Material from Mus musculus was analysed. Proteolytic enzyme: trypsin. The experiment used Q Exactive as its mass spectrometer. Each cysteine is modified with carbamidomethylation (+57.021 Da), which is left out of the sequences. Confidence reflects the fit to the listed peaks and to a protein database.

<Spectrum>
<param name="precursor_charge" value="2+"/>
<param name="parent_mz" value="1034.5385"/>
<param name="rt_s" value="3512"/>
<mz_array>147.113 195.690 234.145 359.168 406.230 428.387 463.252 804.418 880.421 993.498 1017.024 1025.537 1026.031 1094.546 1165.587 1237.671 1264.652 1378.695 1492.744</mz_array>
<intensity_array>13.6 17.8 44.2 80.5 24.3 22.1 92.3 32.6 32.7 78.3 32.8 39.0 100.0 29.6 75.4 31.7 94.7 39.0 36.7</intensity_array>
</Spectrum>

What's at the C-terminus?
Lysine, K.

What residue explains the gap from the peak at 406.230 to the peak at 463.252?
The gap is 57.022, which matches glycine (G), residue mass 57.021.

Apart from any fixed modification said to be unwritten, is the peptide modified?
No, nothing to report.

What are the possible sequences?
1. RSDTGLYSITAVNNLGTASK	0.99

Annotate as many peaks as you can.
1026.031: p-NH3++ | 1264.652: b12 | 463.252: y5 | 359.168: b3 | 993.498: b9 | 1165.587: b11 | 234.145: y2 | 1025.537: p-H2O++ | 1378.695: b13 | 1492.744: b14 | 880.421: b8 | 804.418: y8 | 1094.546: b10 | 406.230: y4 | 147.113: y1

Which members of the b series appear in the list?
b3, b8, b9, b10, b11, b12, b13 and b14.

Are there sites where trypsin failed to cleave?
Yes, 1: after R1.

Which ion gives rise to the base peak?
m/z 1026.031 is identified as p-NH3++, representing the whole peptide after loss of ammonia.